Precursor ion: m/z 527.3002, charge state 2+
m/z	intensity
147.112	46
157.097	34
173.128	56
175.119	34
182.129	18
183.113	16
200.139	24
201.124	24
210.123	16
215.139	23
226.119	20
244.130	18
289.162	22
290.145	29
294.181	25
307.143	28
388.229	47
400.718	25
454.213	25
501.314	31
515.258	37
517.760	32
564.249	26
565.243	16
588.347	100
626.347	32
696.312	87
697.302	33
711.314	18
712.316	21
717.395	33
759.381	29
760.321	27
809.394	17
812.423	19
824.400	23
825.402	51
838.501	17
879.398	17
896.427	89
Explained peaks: y_1 at 147.112 | y_6 at 626.347 | y_8 at 838.501
Interpretation: NTIVPADPVK
Match probability: 65%
Runners-up: QSVIHARSR (prob. 5%); other (prob. 30%)
Measured neutral mass: 1052.586 Da

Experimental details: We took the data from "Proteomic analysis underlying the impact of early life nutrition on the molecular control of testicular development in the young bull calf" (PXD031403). Source species: Bos taurus. Conditions of this sample: material: testes parenchyma. Enzyme used for proteolysis: trypsin. Peptides were fragmented with HCD and the spectra were recorded on Q Exactive.